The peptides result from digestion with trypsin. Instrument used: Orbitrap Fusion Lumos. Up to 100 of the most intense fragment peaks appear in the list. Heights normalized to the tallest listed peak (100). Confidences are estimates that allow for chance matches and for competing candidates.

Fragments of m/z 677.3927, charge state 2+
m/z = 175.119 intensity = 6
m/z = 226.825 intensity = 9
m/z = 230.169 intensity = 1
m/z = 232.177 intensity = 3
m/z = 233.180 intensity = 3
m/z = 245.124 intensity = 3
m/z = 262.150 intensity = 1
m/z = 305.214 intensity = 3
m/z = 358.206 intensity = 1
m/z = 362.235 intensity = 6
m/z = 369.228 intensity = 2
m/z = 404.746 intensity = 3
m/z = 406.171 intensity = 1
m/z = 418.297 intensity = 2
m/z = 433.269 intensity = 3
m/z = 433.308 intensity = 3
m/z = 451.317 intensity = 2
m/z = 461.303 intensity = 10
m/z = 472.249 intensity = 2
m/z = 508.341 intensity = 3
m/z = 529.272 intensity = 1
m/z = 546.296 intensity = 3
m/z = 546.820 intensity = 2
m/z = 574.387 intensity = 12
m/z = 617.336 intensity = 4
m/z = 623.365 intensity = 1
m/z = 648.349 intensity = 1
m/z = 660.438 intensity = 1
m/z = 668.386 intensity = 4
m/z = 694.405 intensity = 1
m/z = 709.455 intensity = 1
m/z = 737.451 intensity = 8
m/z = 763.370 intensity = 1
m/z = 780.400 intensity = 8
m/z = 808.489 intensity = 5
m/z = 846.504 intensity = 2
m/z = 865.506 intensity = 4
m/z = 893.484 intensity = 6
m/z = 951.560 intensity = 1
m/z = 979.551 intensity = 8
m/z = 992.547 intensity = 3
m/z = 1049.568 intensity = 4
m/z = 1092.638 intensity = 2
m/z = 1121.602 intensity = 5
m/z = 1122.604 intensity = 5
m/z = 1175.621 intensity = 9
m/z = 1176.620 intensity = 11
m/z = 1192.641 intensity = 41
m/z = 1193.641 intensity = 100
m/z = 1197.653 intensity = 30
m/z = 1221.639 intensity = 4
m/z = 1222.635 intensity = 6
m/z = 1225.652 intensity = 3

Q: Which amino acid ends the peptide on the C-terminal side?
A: Arginine (R)

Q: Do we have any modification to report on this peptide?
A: Yes, it bears a TMTpro tag on the N-terminus.

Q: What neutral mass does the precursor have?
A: Result 1352.771 Da; calc: (m/z − 1.00728) × 2.

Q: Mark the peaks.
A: 175.119 -> y1+ +R | 262.150 -> y2+ +S | 546.296 -> y5+ +GNL | 617.336 -> y6+ +A | 780.400 -> y7+ +Y | 893.484 -> y8+ +I | 992.547 -> y9+ +V | 362.235 -> b1+ +(tmtpro)-G | 461.303 -> b2+ +V | 574.387 -> b3+ +I | 737.451 -> b4+ +Y | 808.489 -> b5+ +A | 865.506 -> b6+ +G | 979.551 -> b7+ +N | 1092.638 -> b8+ +L | 245.124 -> y2-NH3+ | 358.206 -> y3-NH3+ | 472.249 -> y4-NH3+ | 529.272 -> y5-NH3+ | 763.370 -> y7-NH3+ | 433.308 -> a2+ | 709.455 -> a4+ | 951.560 -> a7+ | 668.386 -> prec-H2O++ | 406.171 -> int YAGN | 305.214 -> cleaved tag

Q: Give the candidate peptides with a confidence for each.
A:
1. (tmtpro)-GVIYAGNLSR | 99%

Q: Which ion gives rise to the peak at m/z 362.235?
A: The ion observed at m/z 362.235 is b1+. It represents the first residue (G), charge 1+.

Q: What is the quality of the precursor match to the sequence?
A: Referenced to the computed m/z of 677.3941, the error is -2.1 ppm.

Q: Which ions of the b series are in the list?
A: b1, b2, b3, b4, b5, b6, b7 and b8.